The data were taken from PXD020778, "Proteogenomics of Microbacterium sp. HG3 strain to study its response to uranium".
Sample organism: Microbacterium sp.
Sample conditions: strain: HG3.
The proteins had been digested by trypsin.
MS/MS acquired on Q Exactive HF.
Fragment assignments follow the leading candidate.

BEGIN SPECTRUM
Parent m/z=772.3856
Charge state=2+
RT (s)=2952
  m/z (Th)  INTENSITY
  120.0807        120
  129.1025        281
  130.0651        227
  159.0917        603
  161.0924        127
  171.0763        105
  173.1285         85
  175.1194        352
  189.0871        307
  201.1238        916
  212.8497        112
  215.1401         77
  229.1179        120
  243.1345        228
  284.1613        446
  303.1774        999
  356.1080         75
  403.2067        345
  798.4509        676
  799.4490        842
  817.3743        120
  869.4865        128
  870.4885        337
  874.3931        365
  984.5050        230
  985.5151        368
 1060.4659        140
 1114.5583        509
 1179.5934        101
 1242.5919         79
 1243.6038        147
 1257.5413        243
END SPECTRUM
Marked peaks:
| m/z | ion |
|---|---|
| 175.1194 | y1 |
| 303.1774 | y2 |
| 798.4509 | y7 |
| 869.4865 | y8 |
| 984.5050 | y9 |
| 1242.5919 | y11 |
| 189.0871 | b2 |
| 171.0763 | b2-18 |
| 284.1613 | b3-18 |
| 161.0924 | a2 |
Call: TSLEEDAPLAVDQR (confidence 99%)
Elemental formula: C64H106N18O26
Theoretical neutral mass: 1542.7526 Da
Precursor error: +2.6 ppm
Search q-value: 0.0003
Order not fixed by the main ion series: T1-S2, P8-D12